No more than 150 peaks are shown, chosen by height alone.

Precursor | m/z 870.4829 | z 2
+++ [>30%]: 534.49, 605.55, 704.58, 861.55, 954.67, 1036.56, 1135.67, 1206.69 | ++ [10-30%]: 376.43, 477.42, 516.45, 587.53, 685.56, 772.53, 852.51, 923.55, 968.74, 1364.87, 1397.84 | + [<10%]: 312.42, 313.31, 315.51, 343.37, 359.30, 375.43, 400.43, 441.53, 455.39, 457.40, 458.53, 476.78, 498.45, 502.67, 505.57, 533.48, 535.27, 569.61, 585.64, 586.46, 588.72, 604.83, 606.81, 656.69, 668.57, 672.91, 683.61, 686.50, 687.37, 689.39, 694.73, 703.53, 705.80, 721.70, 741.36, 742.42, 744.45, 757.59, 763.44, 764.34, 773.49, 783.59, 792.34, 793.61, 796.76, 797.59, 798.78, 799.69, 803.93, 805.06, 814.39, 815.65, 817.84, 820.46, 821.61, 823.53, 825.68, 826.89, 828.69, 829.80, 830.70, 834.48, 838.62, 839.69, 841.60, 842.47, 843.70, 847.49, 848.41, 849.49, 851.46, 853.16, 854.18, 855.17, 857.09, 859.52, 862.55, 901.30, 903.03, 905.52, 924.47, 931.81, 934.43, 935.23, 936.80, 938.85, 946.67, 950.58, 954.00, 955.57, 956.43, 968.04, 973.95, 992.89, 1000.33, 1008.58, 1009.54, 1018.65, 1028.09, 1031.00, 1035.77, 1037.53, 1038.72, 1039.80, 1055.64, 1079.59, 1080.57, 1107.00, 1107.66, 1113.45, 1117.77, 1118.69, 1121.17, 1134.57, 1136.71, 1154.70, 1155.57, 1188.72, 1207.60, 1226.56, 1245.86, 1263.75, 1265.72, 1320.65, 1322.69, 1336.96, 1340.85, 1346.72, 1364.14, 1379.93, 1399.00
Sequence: (+229.16)-LGGEVSC(+47.98)LVAGTK(+229.16) [90%]
Mass error: -1.6 ppm
Intensity explained: 80%
Bond coverage: 12 of 12
From protein: Electron transfer flavoprotein subunit alpha, mitochondrial (Etfa, Q99LC5)
Protein's organism: Mus musculus
Observed mass: 1738.951 Da
Order not fixed by the main ion series: none
Peak assignments: 1135.67: b9+, 605.55: y4+, 1036.56: b8+, 704.58: y5+, 534.49: y3+, 1206.69: b10+, 861.55: p-H2O++, 376.43: y1+, 587.53: y4-H2O+, 685.56: b5+, 516.45: y3-H2O+, 923.55: b7+, 1364.87: b12+, 772.53: b6+, 1397.84: y12+, 968.74: y7+, 477.42: y2+, 686.50: b5+ M+1, 586.46: b4+, 343.37: b1+, 817.84: y6+, 1008.58: a8+, 1055.64: y8+, 1037.53: b8+ M+1, 905.52: b7-H2O+, 1263.75: b11+, 1346.72: b12-H2O+, 1207.60: b10+ M+1, 799.69: y6-H2O+, 1154.70: y9+, 1107.66: a9+, 1018.65: b8-H2O+, 1117.77: b9-H2O+, 1379.93: y12-H2O+, 400.43: b2+, 457.40: b3+, 1188.72: b10-H2O+, 1399.00: y12+ M+1, 773.49: b6+ M+1, 924.47: b7+ M+1, 1155.57: y9+ M+1, 458.53: b3+ M+1, 1118.69: b9-H2O+ M+1, 588.72: y4-H2O+ M+1

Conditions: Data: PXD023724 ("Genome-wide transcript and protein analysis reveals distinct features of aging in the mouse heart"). Organism(s): Mus musculus. Conditions of this sample: strain: Diversity Outbred; material: heart; mixed in run: 10 mice of ages 6, 12 and 18 months, both sexes. Enzymatic digestion was performed using trypsin. These are CID spectra acquired on Orbitrap Fusion. Fragments were measured at unit resolution, so match them within 0.5 m/z.